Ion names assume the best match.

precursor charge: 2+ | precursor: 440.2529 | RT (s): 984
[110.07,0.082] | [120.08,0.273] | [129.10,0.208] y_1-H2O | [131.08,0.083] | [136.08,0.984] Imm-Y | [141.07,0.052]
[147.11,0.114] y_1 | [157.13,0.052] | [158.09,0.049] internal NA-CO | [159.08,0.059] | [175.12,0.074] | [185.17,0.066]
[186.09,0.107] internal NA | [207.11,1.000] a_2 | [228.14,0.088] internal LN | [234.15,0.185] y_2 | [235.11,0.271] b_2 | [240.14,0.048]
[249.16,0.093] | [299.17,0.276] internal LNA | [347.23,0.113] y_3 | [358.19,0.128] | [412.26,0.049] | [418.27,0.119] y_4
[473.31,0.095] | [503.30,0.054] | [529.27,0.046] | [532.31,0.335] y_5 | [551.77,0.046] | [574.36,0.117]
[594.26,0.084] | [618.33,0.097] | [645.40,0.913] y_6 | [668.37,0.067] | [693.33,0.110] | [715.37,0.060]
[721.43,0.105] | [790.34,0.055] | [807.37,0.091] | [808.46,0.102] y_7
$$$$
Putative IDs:
#1 AYLNALSK | 99%
Modifications: none
Calculated monoisotopic mass: 878.4862 Da
Precursor mass error: +5.8 ppm
Matched intensity: 70%
Bonds covered: 7 of 7
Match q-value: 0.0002
From protein: 2-isopropylmalate synthase (leuA, A0A8S0XXB5)
Residues: 489-496
Species: Acididesulfobacillus acetoxydans
Observed mass: 878.491 Da
Stretches of unproven order: none

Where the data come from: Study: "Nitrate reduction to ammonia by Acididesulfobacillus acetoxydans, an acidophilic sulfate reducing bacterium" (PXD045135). The sample was sourced from Acididesulfobacillus acetoxydans. Recorded for this sample: strain: DSM 29876; material: cells; medium: anoxic basal medium with glycerol and yeast extract; time: mid-exponential phase; treatment: nitrate as electron acceptor (20 mM nitrate). The digest was prepared with trypsin. Instrument: Orbitrap Exploris 480, HCD.